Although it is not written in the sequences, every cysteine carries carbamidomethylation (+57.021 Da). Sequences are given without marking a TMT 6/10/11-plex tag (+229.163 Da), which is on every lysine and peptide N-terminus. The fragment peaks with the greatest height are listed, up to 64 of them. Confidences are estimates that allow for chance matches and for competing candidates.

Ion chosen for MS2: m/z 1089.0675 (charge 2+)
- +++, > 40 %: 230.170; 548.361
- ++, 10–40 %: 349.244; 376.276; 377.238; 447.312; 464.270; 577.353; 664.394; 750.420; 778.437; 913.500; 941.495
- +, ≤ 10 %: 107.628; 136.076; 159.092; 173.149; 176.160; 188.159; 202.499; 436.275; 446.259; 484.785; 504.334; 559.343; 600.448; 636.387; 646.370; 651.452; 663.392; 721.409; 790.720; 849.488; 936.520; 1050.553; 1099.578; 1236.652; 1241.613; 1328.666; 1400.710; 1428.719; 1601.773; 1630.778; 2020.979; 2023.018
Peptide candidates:
1. FSLSGGYWNSVSDTAK (confidence 0.99)
Modified residues: only the fixed ones
Mass error: -0.1 ppm
Intensity explained: 89%
Bond coverage: 15 of 15
Protein: Ribosomal protein S6 kinase alpha-3 (RPS6KA3, P51812)
Taxon: Homo sapiens
Peak identities: 376.28: y1 | 447.31: y2 | 548.36: y3 | 663.39: y4 | 750.42: y5 | 849.49: y6 | 936.52: y7 | 1050.55: y8 | 1236.65: y9 | 377.24: b1 | 464.27: b2 | 577.35: b3 | 664.39: b4 | 721.41: b5 | 778.44: b6 | 941.50: b7 | 1241.61: b9 | 1328.67: b10 | 446.26: b2-H2O | 559.34: b3-H2O | 646.37: b4-H2O | 349.24: a1 | 436.28: a2 | 913.50: a7 | 136.08: immonium Y | 159.09: immonium W | 230.17: whole tag

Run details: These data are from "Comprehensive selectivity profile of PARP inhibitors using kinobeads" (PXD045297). Sample: Homo sapiens. Sample conditions: material: lysate mix of HEK293, K-562, HepG2 cells and placenta; method: kinobeads pull-down, TMT labelled. Digestion protease: trypsin.